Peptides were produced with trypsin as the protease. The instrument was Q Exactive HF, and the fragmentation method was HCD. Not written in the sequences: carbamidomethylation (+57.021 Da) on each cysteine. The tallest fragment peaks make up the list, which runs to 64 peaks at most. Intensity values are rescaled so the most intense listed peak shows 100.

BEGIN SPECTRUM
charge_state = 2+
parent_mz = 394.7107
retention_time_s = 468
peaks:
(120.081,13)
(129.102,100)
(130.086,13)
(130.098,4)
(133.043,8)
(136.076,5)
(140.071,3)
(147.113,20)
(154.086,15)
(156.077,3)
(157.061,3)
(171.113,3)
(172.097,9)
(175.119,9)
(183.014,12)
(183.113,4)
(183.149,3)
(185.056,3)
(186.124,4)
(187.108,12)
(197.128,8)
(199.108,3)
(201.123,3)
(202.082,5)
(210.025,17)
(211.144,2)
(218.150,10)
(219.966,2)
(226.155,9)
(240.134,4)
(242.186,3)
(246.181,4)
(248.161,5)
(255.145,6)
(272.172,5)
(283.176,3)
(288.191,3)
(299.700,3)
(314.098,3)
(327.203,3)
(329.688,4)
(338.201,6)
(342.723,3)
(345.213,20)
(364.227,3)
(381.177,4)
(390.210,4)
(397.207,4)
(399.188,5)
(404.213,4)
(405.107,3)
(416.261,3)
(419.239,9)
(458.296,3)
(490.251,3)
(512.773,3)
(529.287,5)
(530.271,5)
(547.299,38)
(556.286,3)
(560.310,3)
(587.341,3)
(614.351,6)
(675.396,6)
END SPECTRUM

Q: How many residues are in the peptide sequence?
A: Peptide length = 7 residues.

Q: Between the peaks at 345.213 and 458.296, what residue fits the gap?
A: The separation is 113.083, consistent with leucine or isoleucine (L/I) at residue mass 113.084.

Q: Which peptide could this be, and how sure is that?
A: SNEIPTK
Probability correct: 99%

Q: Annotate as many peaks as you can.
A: 129.102 (y1-H2O), 345.213 (y3), 147.113 (y1), 130.086 (y1-NH3), 248.161 (y2), 202.082 (b2), 185.056 (b2-NH3), 458.296 (y4), 327.203 (y3-H2O), 587.341 (y5), 314.098 (b3-NH3)

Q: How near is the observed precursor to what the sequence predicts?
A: The theoretical value, m/z 394.7111, yields a relative error of -0.9 ppm.

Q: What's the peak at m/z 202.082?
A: m/z 202.082 is labelled b2, which refers to the first 2 residues (SN), charge 1+.

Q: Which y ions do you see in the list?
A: y1, y2, y3, y4 and y5.